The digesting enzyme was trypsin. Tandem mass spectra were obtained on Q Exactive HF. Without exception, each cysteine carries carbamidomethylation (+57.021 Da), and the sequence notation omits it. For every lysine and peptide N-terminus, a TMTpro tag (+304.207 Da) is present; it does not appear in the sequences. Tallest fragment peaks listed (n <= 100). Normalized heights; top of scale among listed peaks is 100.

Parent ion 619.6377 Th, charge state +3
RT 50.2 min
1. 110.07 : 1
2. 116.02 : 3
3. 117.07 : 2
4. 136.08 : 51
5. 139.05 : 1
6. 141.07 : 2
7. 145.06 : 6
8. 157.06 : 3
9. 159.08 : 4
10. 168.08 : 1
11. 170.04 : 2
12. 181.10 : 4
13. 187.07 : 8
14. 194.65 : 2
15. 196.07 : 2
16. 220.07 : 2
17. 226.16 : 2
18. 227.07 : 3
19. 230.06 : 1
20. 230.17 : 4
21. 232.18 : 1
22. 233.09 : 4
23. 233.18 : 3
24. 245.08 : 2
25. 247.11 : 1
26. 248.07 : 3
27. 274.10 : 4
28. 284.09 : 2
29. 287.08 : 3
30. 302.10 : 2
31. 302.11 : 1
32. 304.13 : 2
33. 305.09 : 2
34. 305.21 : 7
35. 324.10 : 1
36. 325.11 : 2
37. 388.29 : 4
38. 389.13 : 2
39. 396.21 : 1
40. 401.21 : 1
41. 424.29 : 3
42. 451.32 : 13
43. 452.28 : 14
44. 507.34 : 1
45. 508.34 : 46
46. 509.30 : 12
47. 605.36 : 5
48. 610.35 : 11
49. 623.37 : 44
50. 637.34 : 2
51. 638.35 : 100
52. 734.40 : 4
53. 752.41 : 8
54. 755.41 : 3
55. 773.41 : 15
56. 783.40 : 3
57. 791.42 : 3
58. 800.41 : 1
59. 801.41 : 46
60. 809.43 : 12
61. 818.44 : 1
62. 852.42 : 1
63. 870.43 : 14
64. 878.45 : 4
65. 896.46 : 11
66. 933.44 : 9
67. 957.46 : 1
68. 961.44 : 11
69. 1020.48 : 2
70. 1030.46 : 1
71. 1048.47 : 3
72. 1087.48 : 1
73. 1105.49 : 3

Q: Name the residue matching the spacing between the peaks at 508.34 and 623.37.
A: Subtraction gives 115.03, which matches the residue mass of aspartate (D) (115.03).

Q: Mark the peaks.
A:
- b3, 638.35
- immonium Y, 136.08
- y2, 508.34
- b4, 801.41
- y3, 623.37
- a4, 773.41
- b1, 452.28
- y1, 451.32
- b2, 509.30
- y5, 809.43
- a3, 610.35
- b5, 961.44
- y6, 896.46
- a5, 933.44
- int(GE), 187.07
- y4, 752.41
- intact tag, 305.21
- int(SG), 145.06
- y3-H2O, 605.36
- int(GE-CO), 159.08
- int(SGE), 274.10
- y6-H2O, 878.45
- y4-H2O, 734.40
- b6, 1048.47
- b7, 1105.49
- y5-H2O, 791.42
- a1, 424.29
- b4-H2O, 783.40
- int(ED-H2O), 227.07
- int(CS), 248.07
- int(CSG-H2O), 287.08
- int(SGED), 389.13
- int(CS-CO), 220.07
- a6, 1020.48
- y1 2+, 226.16
- int(GED), 302.10
- int(GED-H2O), 284.09
- int(SG-CO), 117.07
- int(ED), 245.08
- int(CSG), 305.09
- y5-H2O 2+, 396.21
- b7-H2O, 1087.48
- int(CS-H2O), 230.06
- int(YC), 324.10
- b6-H2O, 1030.46

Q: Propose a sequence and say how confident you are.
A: FGEYCSGEDGK (prob. 0.99)

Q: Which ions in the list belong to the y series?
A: y1, y2, y3, y4, y5 and y6.